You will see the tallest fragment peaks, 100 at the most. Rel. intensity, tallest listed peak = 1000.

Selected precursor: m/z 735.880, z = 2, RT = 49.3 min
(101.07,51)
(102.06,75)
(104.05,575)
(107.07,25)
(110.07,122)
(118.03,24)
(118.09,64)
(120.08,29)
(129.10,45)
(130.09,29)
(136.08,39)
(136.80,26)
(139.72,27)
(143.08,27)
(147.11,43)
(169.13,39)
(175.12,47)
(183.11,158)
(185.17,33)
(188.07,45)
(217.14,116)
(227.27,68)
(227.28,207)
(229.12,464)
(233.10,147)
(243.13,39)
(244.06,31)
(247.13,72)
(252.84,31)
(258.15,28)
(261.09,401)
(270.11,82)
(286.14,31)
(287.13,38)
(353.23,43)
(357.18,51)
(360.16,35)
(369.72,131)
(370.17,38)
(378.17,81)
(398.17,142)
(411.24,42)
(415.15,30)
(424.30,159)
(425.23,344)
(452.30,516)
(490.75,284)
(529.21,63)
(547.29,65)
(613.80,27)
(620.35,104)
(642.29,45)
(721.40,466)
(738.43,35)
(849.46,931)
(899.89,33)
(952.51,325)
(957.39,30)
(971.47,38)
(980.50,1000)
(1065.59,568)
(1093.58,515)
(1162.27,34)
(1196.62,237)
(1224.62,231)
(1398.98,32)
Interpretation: RPVVPGDQMIMEV, confident
Chemical formula: C63H107N17O19S2
Theoretical neutral mass: 1469.7371 Da
Explained intensity: 80%
Backbone bonds with an ion: 8 of 12
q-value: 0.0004
Peaks accounted for: immonium Q = 101.07, immonium E = 102.06, immonium M = 104.05, y1+ = 118.09, y2-H2O+ = 229.12, internal-ME-CO = 233.10, y2+ = 247.13, internal-ME = 261.09, internal-PGD = 270.11, b3+ = 353.23, y3-H2O+ = 360.16, y3+ = 378.17, internal-PGDQ = 398.17, a4+ = 424.30, b8++ = 425.23, b4+ = 452.30, b9++ = 490.75, internal-PGDQM = 529.21, b10++ = 547.29, internal-PGDQMI = 642.29, b7+ = 721.40, b8+ = 849.46, a9+ = 952.51, b9+ = 980.50, a10+ = 1065.59, b10+ = 1093.58, a11+ = 1196.62, b11+ = 1224.62

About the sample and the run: Enzyme: trypsin. Fragmentation type: HCD.